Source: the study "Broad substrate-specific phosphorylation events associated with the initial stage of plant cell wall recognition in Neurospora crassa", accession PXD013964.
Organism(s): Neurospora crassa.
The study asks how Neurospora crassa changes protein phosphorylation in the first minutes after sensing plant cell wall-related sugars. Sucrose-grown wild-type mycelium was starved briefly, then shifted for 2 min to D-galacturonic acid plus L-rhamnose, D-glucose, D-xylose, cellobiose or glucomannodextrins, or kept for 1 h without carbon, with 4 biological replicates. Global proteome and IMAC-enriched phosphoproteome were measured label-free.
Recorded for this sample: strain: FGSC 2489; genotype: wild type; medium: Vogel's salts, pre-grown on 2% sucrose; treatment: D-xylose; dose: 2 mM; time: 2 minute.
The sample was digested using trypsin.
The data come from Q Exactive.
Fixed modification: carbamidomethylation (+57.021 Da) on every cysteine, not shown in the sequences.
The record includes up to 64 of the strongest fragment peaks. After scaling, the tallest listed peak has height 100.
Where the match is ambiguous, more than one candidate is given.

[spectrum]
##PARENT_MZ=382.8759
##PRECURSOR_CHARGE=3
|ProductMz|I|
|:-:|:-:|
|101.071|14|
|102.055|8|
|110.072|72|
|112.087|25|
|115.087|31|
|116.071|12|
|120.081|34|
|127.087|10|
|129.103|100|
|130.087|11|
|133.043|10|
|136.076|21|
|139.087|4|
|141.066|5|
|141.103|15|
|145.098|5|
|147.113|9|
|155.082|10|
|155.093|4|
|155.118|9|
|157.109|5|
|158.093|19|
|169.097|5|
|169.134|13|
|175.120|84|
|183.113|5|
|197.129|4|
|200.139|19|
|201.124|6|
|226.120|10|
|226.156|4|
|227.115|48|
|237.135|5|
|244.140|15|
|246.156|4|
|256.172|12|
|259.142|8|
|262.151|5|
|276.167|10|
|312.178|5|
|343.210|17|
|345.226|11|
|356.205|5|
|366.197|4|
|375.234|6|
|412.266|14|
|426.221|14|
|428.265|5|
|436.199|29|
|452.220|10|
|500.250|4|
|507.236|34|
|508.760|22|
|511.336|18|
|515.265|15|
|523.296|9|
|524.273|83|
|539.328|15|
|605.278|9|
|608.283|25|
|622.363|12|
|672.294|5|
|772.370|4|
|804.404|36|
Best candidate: VSRPVTACTR
Reliability: 0.90
Formula: C46H83N17O15S | Calculated monoisotopic mass: 1145.5975 Da | Explained intensity: 41% | Bond coverage: 7 of 9 | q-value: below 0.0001 | Species: Neurospora crassa | Precursor neutral mass: 1145.606 Da
Assigned peaks: 112.087 -> Imm-R-NH3 | 133.043 -> Imm-C(cam) | 157.109 -> y1-H2O | 158.093 -> y1-NH3 | 169.097 -> b2-H2O | 175.120 -> y1 | 259.142 -> y2-NH3 | 276.167 -> y2 | 312.178 -> b6-NH3(2+) | 343.210 -> b3 | 436.199 -> y3 | 507.236 -> y4 | 511.336 -> a5 | 515.265 -> y9-H2O(2+) | 524.273 -> y9(2+) | 539.328 -> b5 | 608.283 -> y5 | 622.363 -> b6-H2O | 804.404 -> y7